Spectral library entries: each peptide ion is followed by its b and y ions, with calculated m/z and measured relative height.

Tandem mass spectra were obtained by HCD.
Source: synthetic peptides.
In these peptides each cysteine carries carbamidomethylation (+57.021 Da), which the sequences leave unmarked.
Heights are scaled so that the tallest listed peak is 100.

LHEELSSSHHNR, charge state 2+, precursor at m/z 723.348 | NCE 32
- 251.150 | 88 "b2"
- 380.193 | 36 "b3"
- 426.221 | 18 "y3"
- 509.235 | 22 "b4"
- 563.280 | 20 "y4"
- 666.806 | 79 "y11^2+"
- 737.344 | 27 "y6"
- 824.376 | 46 "y7"
- 937.460 | 28 "y8"
- 1066.502 | 38 "y9"
- 1195.545 | 100 "y10"

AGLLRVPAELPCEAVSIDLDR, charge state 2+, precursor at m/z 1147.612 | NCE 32
- 175.119 | 98 "y1"
- 242.150 | 11 "b3"
- 290.146 | 4 "y2"
- 355.234 | 5 "b4"
- 403.230 | 100 "y3"
- 511.335 | 34 "b5"
- 518.257 | 7 "y4"
- 610.404 | 21 "b6"
- 631.341 | 5 "y5"
- 703.877 | 4 "b13^2+"
- 718.373 | 9 "y6"
- 739.395 | 7 "b14^2+"
- 778.493 | 3 "b8"
- 817.441 | 3 "y7"
- 832.445 | 2 "b16^2+"
- 842.914 | 5 "y15^2+"
- 888.479 | 24 "y8"
- 907.536 | 41 "b9"
- 1017.521 | 4 "y9"
- 1020.620 | 34 "b10"
- 1027.041 | 4 "y18^2+"
- 1083.583 | 9 "y19^2+"
- 1274.604 | 31 "y11"
- 1387.689 | 32 "y12"
- 1406.746 | 15 "b13"
- 1477.783 | 6 "b14"
- 1516.731 | 4 "y13"
- 1576.852 | 8 "b15"
- 1587.768 | 3 "y14"
- 1663.884 | 3 "b16"
- 1684.821 | 60 "y15"
- 1776.968 | 6 "b17"
- 1783.890 | 14 "y16"
- 1891.995 | 54 "b18"

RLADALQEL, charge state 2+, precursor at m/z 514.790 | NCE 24
- 132.102 | 19 "y1"
- 261.145 | 21 "y2"
- 264.150 | 1 "b5^2+"
- 270.192 | 1 "b2"
- 320.692 | 16 "b6^2+"
- 341.230 | 2 "b3"
- 384.722 | 28 "b7^2+"
- 389.203 | 10 "y3"
- 449.243 | 29 "b8^2+"
- 456.257 | 5 "b4"
- 502.287 | 2 "y4"
- 527.294 | 33 "b5"
- 640.378 | 76 "b6"
- 768.436 | 100 "b7"
- 897.479 | 37 "b8"

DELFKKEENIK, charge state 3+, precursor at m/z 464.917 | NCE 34
- 147.113 | 70 "y1"
- 245.077 | 90 "b2"
- 260.197 | 16 "y2"
- 358.161 | 9 "b3"
- 374.240 | 9 "y3"
- 380.714 | 9 "y6^2+"
- 381.213 | 4 "b6^2+"
- 444.761 | 57 "y7^2+"
- 503.282 | 18 "y4"
- 518.295 | 100 "y8^2+"
- 567.277 | 2 "b9^2+"
- 574.837 | 89 "y9^2+"
- 632.325 | 43 "y5"
- 633.324 | 14 "b5"
- 639.359 | 11 "y10^2+"
- 760.420 | 63 "y6"
- 761.419 | 22 "b6"
- 888.515 | 24 "y7"
- 1035.583 | 5 "y8"

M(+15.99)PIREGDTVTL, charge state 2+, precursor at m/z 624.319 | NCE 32
- 132.102 | 22 "y1"
- 233.150 | 100 "y2"
- 358.180 | 8 "b3"
- 408.189 | 12 "b7^2+"
- 458.713 | 46 "b8^2+"
- 508.247 | 10 "b9^2+"
- 558.771 | 13 "b10^2+"
- 815.372 | 25 "b7"
- 916.419 | 52 "b8"
- 1003.542 | 8 "y9"
- 1015.488 | 64 "b9"
- 1116.535 | 10 "b10"

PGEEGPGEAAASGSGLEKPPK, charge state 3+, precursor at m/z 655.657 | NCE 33
- 147.113 | 18 "y1"
- 155.081 | 26 "b2"
- 171.113 | 6 "y3^2+"
- 244.166 | 23 "y2"
- 284.124 | 32 "b3"
- 341.218 | 100 "y3"
- 413.167 | 30 "b4"
- 428.250 | 9 "y8^2+"
- 456.761 | 10 "y9^2+"
- 469.313 | 22 "y4"
- 470.188 | 21 "b5"
- 500.277 | 19 "y10^2+"
- 535.796 | 15 "y11^2+"
- 598.356 | 12 "y5"
- 711.440 | 5 "y6"
- 748.391 | 19 "y16^2+"
- 753.305 | 39 "b8"
- 768.461 | 20 "y7"
- 776.902 | 19 "y17^2+"
- 824.342 | 39 "b9"
- 841.423 | 11 "y18^2+"
- 855.493 | 13 "y8"
- 861.402 | 7 "b19^2+"
- 895.379 | 35 "b10"
- 912.515 | 32 "y9"
- 934.455 | 16 "y20^2+"
- 999.547 | 38 "y10"
- 1070.584 | 22 "y11"
- 1141.621 | 6 "y12"

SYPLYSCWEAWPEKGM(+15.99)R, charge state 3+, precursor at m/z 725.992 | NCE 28
- 175.119 | 27 "y1"
- 251.103 | 22 "b2"
- 367.187 | 14 "y6^2+"
- 636.313 | 11 "y5"
- 733.366 | 52 "y6"
- 776.837 | 29 "y12^2+"
- 858.369 | 98 "y13^2+"
- 914.911 | 39 "y14^2+"
- 919.445 | 18 "y7"
- 963.437 | 100 "y15^2+"
- 990.483 | 21 "y8"
- 1119.525 | 13 "y9"

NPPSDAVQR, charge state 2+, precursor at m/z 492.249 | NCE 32
- 175.119 | 5 "y1"
- 212.103 | 8 "b2"
- 303.178 | 6 "y2"
- 309.156 | 2 "b3"
- 386.701 | 35 "y7^2+"
- 402.246 | 7 "y3"
- 435.227 | 60 "y8^2+"
- 473.283 | 19 "y4"
- 588.310 | 13 "y5"
- 675.342 | 29 "y6"
- 772.395 | 100 "y7"
- 869.448 | 1 "y8"

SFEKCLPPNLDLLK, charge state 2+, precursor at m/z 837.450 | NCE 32
- 147.113 | 7 "y1"
- 235.108 | 13 "b2"
- 260.197 | 6 "y2"
- 364.150 | 6 "b3"
- 373.281 | 5 "y3"
- 455.274 | 1 "y8^2+"
- 488.308 | 4 "y4"
- 492.245 | 4 "b4"
- 537.258 | 21 "b9^2+"
- 593.800 | 1 "b10^2+"
- 601.392 | 1 "y5"
- 652.276 | 18 "b5"
- 655.879 | 6 "y11^2+"
- 707.855 | 1 "b12^2+"
- 715.435 | 2 "y6"
- 720.400 | 1 "y12^2+"
- 765.360 | 20 "b6"
- 812.488 | 12 "y7"
- 862.413 | 3 "b7"
- 909.540 | 100 "y8"
- 1022.624 | 14 "y9"
- 1073.508 | 1 "b9"
- 1182.655 | 16 "y10"
- 1301.620 | 3 "b11"
- 1310.750 | 3 "y11"
- 1414.703 | 2 "b12"
- 1439.793 | 2 "y12"

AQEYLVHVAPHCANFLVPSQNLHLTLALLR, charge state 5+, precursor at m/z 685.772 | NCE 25
- 175.119 | 2 "y1"
- 200.103 | 7 "b2"
- 329.146 | 1 "b3"
- 401.287 | 1 "y3"
- 472.324 | 1 "y4"
- 492.628 | 27 "y13^3+"
- 525.651 | 2 "y14^3+"
- 530.921 | 2 "b14^3+"
- 579.944 | 6 "b15^3+"
- 585.408 | 1 "y5"
- 689.912 | 5 "y12^2+"
- 703.338 | 1 "b12^2+"
- 704.361 | 1 "b6"
- 738.438 | 100 "y13^2+"
- 773.091 | 1 "y20^3+"
- 787.972 | 14 "y14^2+"
- 795.878 | 10 "b14^2+"
- 799.540 | 3 "y7"
- 805.442 | 1 "y21^3+"
- 829.121 | 1 "y22^3+"
- 844.515 | 2 "y15^2+"
- 862.144 | 1 "y23^3+"
- 869.412 | 34 "b15^2+"
- 876.104 | 1 "b23^3+"
- 907.831 | 1 "y24^3+"
- 918.049 | 1 "y16^2+"
- 925.954 | 26 "b16^2+"
- 936.599 | 3 "y8"
- 940.489 | 1 "b8"
- 975.070 | 1 "y17^2+"
- 975.488 | 7 "b17^2+"
- 1011.526 | 2 "b9"
- 1163.726 | 2 "y10"